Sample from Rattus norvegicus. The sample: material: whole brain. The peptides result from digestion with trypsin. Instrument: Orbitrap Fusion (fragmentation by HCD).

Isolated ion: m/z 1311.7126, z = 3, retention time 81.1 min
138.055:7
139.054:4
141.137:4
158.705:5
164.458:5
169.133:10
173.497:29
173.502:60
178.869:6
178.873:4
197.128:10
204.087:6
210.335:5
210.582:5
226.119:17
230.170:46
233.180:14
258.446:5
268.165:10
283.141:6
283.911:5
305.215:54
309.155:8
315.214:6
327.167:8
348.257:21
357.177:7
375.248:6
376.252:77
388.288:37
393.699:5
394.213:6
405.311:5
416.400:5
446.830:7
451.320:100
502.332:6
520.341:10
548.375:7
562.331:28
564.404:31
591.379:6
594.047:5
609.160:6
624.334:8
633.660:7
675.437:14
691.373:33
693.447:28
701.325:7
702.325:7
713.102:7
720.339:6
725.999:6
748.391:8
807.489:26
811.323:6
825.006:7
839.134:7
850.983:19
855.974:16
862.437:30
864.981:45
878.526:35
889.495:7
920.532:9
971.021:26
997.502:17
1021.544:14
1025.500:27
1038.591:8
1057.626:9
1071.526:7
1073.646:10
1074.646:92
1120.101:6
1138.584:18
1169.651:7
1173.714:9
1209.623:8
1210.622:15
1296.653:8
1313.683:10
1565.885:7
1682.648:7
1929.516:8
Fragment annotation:
internal VP-CO 169.133
internal VP 197.128
internal PQ 226.119
internal PVA 268.165
cleaved tag 305.215
internal TPQ-H2O 309.155
internal TPQ 327.167
a1 348.257
internal NEL 357.177
b1 376.252
y1 451.320
internal SK[+304.2071]-H2O 502.332
internal SK[+304.2071] 520.341
b2 562.331
y2 564.404
internal ASK[+304.2071] 591.379
internal PVANEL 624.334
y3-H2O 675.437
b3 691.373
y3 693.447
b4 748.391
y4 807.489
b10-H2O(2+) 855.974
b5 862.437
b10(2+) 864.981
y5 878.526
b12(2+) 971.021
a6 997.502
b13(2+) 1021.544
b6 1025.500
y7-NH3 1057.626
y7 1074.646
b7 1138.584
y8 1173.714
b8 1209.623
b9 1296.653
y12 1565.885
Proposed peptide: [+304.2071]-AWEGNYLASK[+304.2071]PDTPQTSGTFVPVANELK[+304.2071]
Reliability: 0.99
Also possible: none
Chemical formula: C160[13C]21H281N37[15N]6O53; Calculated mass: 3932.1142 Da; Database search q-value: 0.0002; Protein match: Unconventional myosin-Id (Myo1d, Q63357); Taxon: Rattus norvegicus; Precursor neutral mass: 3932.116 Da